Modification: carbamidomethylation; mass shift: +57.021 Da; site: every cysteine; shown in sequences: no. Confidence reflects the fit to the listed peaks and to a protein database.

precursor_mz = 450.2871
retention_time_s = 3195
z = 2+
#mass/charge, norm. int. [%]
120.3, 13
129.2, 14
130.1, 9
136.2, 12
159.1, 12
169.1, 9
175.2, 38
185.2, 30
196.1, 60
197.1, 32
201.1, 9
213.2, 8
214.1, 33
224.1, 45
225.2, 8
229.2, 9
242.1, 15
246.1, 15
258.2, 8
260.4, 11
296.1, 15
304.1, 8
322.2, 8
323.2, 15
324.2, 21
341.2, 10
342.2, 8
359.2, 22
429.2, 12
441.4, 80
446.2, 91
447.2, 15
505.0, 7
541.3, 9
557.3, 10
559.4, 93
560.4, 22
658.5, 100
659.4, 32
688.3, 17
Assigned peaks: y1 +R = 175.2, y2 +A = 246.1, y3 +L = 359.2, y4 +S = 446.2, y5 +L = 559.4, y6 +V = 658.5, b2 +QI = 242.1, b3 +V = 341.2, b5 +LS = 541.3, y2-NH3 = 229.2, y4-NH3 = 429.2, b3-H2O = 323.2, b3-NH3 = 324.2, a2 = 214.1, b2-H2O or y4(2+) = 224.1, prec-H2O(2+) = 441.4, y4 iso1 = 447.2, y5 iso1 = 560.4, y6 iso1 = 659.4
Interpretation: QIVLSLAR
Estimated probability: 0.65
Not ruled out: QLVLSLAR (0.35)
Precursor neutral mass: 898.560 Da

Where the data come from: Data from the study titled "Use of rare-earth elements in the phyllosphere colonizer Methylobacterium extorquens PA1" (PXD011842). The sample comes from Methylorubrum extorquens PA1. The sample: strain: PA1; material: bacterial cells. Peptides were produced with trypsin as the protease. Instrument: Orbitrap Fusion, HCD. Expect fragment mass errors of up to 0.5 m/z.